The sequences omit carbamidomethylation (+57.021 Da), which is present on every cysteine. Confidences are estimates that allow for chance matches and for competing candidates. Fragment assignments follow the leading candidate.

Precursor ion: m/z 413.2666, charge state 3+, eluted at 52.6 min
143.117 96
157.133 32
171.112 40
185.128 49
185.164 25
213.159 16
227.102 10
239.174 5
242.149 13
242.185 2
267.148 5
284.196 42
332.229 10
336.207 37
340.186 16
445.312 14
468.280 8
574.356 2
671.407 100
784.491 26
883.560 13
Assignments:
332.229,y3 +KGK
445.312,y4 +L
574.356,y5 +E
671.407,y6 +P
336.207,y6++
784.491,y7 +I
883.560,y8 +V
171.112,b2 +AV
242.149,b3 +A
143.117,a2
157.133,int(AL-CO)
185.128,int(AL)
185.164,int(LV-CO)
213.159,int(LV)
227.102,int(PE)
242.185,int(LK)
284.196,int(VAL)
340.186,int(IPE)
468.280,int(PELK)
Candidate: AVALVIPELKGK
Est. probability: 85%
Lower-ranked matches: AVALVLPELKGK (10%)
The I/L forms fit the peaks equally well.
Chemical formula: C58H104N14O15
Mass error: -2.1 ppm
Measured neutral mass: 1236.778 Da

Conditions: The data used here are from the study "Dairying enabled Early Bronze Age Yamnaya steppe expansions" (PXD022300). Recorded for this sample: organism: Homo sapiens; material: dental calculus (ancient). The proteins underwent trypsin digestion. Instrument: Q Exactive HF.